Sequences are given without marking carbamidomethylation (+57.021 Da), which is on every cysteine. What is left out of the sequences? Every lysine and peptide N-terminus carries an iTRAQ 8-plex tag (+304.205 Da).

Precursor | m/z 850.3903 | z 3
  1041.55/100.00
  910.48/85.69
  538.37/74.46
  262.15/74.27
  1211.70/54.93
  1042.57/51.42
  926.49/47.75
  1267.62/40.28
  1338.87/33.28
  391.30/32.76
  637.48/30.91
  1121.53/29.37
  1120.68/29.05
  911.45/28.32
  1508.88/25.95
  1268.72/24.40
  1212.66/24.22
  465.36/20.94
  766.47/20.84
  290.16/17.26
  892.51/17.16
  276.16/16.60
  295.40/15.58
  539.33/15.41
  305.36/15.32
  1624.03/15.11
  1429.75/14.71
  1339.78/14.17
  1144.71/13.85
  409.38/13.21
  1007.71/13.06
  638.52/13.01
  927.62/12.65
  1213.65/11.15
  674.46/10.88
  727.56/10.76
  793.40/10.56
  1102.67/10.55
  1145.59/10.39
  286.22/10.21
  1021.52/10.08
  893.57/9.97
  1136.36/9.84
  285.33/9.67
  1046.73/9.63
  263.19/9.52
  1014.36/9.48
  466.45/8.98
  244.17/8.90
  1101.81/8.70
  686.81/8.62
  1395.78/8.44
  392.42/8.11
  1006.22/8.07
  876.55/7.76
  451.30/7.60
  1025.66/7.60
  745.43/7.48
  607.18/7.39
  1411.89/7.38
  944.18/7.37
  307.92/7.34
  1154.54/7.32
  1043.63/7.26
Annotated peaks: 262.15 y2+, 391.30 y3+, 538.37 y4+, 637.48 y5+, 766.47 y6+, 926.49 y7+, 1041.55 y8+, 1154.54 y9+, 1211.70 y10+, 1429.75 y12+, 465.36 b1+, 910.48 b5+, 1120.68 b7+, 1267.62 b8+, 1338.87 b9+, 1395.78 b10+, 1508.88 b11+, 1144.71 b17++, 244.17 y2-H2O+, 1102.67 b7-H2O+, 892.51 b5-H2O+ or b13++, 392.42 y3+ 13C, 466.45 b1+ 13C, 539.33 y4+ 13C, 638.52 y5+ 13C, 911.45 b5+ 13C, 927.62 y7+ 13C, 1042.57 y8+ 13C, 1212.66 y10+ 13C, 1268.72 b8+ 13C, 1339.78 b9+ 13C
Candidate sequences:
1. CSEDNPLFAGIDCEVFESR | confident
Modifications: only the fixed ones | Molecular formula: C101[13C]7H165N28[15N]O38S2 | Monoisotopic mass: 2548.1517 Da | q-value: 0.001 | Protein match: Sarcoplasmic/endoplasmic reticulum calcium ATPase 3 (Atp2a3, P18596) | Measured neutral mass: 2548.149 Da

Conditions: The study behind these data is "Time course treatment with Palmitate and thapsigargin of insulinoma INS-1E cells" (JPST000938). The sample was obtained from Rattus rattus. Sample conditions: material: INS-1E insulinoma cells; strain: INS-1E. The sample was digested using trypsin. Spectra from LTQ Orbitrap Velos, fragmentation method CID. Fragments were measured at unit resolution, so match them within 0.5 m/z.